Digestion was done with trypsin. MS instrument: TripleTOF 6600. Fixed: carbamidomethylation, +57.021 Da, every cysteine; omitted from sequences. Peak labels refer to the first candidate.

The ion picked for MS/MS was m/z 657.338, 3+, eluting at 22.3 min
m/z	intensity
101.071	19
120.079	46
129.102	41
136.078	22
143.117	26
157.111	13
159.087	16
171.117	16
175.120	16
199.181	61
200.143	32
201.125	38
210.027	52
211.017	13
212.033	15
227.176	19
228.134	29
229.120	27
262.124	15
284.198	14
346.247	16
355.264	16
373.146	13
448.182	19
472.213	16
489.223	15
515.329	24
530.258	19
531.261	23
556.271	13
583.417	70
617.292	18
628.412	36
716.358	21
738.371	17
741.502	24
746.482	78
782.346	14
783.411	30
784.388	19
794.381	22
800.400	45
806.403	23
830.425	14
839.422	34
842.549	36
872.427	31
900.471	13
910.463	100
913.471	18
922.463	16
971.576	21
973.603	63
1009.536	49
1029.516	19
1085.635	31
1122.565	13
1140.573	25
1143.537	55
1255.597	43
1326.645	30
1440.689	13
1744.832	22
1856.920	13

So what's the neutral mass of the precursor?
1968.992 Da; that is (m/z − 1.00728) times 3.

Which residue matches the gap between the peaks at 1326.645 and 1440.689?
The match is asparagine (N): gap 114.044, residue mass 114.043.

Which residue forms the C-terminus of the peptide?
Lysine (K)

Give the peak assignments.
346.25 = y3 +KAK; 738.37 = y6 +NYD; 839.42 = y7 +T; 910.46 = y8 +A; 1009.54 = y9 +V; 1140.57 = y10 +M; 1255.60 = y11 +D; 1326.65 = y12 +A; 1440.69 = y13 +N; 794.38 = y14++ +F; 872.43 = y16++ +GV; 1856.92 = y17 +L; 227.18 = b2 +IL; 284.20 = b3 +G; 830.43 = b8; 129.10 = y1-H2O; 201.13 = y2-NH3; 1122.57 = y10-H2O; 199.18 = a2; 448.18 = internal-FNAD; 120.08 = imm. F; 136.08 = imm. Y

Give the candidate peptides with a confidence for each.
ILGVFNADMVATNYDKAK (confident, 99%)
Looks chimeric with: VENETIIQLVR, charge 2, m/z 657.37; its peaks: 175.12 = y1; 229.12 = b2; 515.33 = y4; 628.41 = y5; 741.50 = y6; 842.55 = y7; 1085.64 = y9